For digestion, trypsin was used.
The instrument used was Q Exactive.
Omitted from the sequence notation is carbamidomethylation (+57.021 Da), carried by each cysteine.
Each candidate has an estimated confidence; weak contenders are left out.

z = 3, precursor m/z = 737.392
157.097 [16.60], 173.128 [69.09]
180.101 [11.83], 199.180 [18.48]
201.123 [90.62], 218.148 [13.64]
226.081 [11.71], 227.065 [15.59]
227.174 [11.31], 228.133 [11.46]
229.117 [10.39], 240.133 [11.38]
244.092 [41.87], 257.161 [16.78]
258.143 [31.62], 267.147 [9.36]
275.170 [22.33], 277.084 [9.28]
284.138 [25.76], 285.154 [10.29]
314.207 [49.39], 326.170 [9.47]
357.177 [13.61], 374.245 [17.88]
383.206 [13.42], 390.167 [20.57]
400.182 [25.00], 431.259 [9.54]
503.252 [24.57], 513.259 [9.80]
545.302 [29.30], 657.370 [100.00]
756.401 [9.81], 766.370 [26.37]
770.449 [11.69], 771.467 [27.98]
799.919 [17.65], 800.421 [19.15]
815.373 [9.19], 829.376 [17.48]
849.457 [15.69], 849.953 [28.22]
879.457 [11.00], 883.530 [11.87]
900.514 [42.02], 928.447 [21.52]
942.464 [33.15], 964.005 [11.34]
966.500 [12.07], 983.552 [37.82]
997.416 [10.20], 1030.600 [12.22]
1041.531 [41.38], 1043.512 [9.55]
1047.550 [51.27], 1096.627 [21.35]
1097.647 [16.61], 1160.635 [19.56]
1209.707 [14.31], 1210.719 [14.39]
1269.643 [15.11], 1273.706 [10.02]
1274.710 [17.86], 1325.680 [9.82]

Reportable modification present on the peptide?
No modification to report.

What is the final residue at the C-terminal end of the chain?
K (lysine).

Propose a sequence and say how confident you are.
GVQDIVSGEGTHFLIPWVQK
Conf.: 99%

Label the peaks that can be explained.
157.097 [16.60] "b2", 173.128 [69.09] "?"
180.101 [11.83] "?", 199.180 [18.48] "?"
201.123 [90.62] "?", 218.148 [13.64] "?"
226.081 [11.71] "int GEG-H2O", 227.065 [15.59] "?"
227.174 [11.31] "?", 228.133 [11.46] "?"
229.117 [10.39] "?", 240.133 [11.38] "?"
244.092 [41.87] "int GEG", 257.161 [16.78] "a3"
258.143 [31.62] "y2-NH3", 267.147 [9.36] "b3-H2O"
275.170 [22.33] "y2", 277.084 [9.28] "?"
284.138 [25.76] "?", 285.154 [10.29] "b3"
314.207 [49.39] "?", 326.170 [9.47] "?"
357.177 [13.61] "int QDI", 374.245 [17.88] "y3"
383.206 [13.42] "int PWV", 390.167 [20.57] "?"
400.182 [25.00] "b4", 431.259 [9.54] "?"
503.252 [24.57] "?", 513.259 [9.80] "b5"
545.302 [29.30] "?", 657.370 [100.00] "y5"
756.401 [9.81] "b8", 766.370 [26.37] "?"
770.449 [11.69] "y6", 771.467 [27.98] "?"
799.919 [17.65] "y14 2+", 800.421 [19.15] "y14 2+ 13C"
815.373 [9.19] "?", 829.376 [17.48] "?"
849.457 [15.69] "y15 2+", 849.953 [28.22] "y15 2+ 13C"
879.457 [11.00] "?", 883.530 [11.87] "y7"
900.514 [42.02] "?", 928.447 [21.52] "?"
942.464 [33.15] "b10", 964.005 [11.34] "?"
966.500 [12.07] "?", 983.552 [37.82] "?"
997.416 [10.20] "?", 1030.600 [12.22] "y8"
1041.531 [41.38] "?", 1043.512 [9.55] "b11"
1047.550 [51.27] "?", 1096.627 [21.35] "?"
1097.647 [16.61] "?", 1160.635 [19.56] "?"
1209.707 [14.31] "?", 1210.719 [14.39] "?"
1269.643 [15.11] "?", 1273.706 [10.02] "?"
1274.710 [17.86] "?", 1325.680 [9.82] "?"

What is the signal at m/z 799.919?
The ion y14 2+ accounts for m/z 799.919: the last 14 residues (SGEGTHFLIPWVQK), charge 2+.

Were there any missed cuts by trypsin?
There are none.

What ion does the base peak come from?
Assignment for m/z 657.370: y5, i.e. the last 5 residues (PWVQK), charge 1+.

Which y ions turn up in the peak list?
y2, y3, y5, y6, y7, y8, y14 and y15.